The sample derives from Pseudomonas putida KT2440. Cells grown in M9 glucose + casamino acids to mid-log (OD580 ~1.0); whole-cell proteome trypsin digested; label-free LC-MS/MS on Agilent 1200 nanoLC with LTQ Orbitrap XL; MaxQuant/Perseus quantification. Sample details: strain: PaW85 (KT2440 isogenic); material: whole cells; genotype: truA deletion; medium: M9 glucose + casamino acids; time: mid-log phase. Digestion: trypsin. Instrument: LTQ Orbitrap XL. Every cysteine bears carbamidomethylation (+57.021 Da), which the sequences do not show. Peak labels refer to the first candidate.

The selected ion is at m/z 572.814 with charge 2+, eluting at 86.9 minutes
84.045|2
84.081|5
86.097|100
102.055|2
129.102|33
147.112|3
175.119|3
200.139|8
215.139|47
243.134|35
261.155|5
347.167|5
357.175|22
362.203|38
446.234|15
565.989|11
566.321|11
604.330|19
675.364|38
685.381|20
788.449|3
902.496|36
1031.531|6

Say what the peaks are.
147.112 y1 +K, 604.330 y5, 675.364 y6 +A, 788.449 y7 +L, 902.496 y8 +N, 1031.531 y9 +E, 243.134 b2 +IE, 357.175 b3 +N, 129.102 y1-H2O, 215.139 a2, 84.045 E-H2O immonium, 84.081 K-NH3 immonium, 86.097 L/I immonium, 102.055 E immonium

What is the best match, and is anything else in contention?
{"IENLASEQLK": "almost certain"}

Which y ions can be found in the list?
y1, y5, y6, y7, y8 and y9.